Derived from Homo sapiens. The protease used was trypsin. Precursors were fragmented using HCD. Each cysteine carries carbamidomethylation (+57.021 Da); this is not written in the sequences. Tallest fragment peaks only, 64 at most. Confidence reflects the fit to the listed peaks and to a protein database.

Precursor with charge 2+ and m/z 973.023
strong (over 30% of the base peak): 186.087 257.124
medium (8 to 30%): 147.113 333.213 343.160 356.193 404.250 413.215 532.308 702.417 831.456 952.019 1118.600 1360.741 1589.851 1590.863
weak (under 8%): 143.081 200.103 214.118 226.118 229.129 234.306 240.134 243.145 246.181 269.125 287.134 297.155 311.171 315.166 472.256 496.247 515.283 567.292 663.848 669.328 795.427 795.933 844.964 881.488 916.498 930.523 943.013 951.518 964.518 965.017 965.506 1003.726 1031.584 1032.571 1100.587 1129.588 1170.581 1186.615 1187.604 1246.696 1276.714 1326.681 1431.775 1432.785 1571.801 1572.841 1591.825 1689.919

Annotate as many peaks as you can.
147.113 = y1+ +K | 246.181 = y2+ +V | 333.213 = y3+ +S | 404.250 = y4+ +A | 532.308 = y5+ +Q | 702.417 = y7+ +GI | 831.456 = y8+ +E | 930.523 = y9+ +V | 1118.600 = y11+ +ST | 1246.696 = y12+ +K | 1360.741 = y13+ +N | 1431.775 = y14+ +A | 1589.851 = y16+ +GT | 795.427 = y16++ | 844.964 = y17++ +V | 186.087 = b2+ +(+43.01)-AA | 257.124 = b3+ +A | 356.193 = b4+ +V | 413.215 = b5+ +G | 515.283 = y5-NH3+ | 1100.587 = y11-H2O+ | 496.247 = b6-H2O+ | 567.292 = b7-H2O+ | 229.129 = a3+ | 143.081 = int AA | 200.103 = int QA | 243.145 = int NK | 269.125 = int TAN-H2O | 287.134 = int TAN | 1432.785 = y14+ isotope | 1590.863 = y16+ isotope

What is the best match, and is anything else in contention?
(+43.01)-AAAVGTANKSTVEGIQASVK (near certain)

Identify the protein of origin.
Vinculin (VCL, P18206), residues 647 to 666.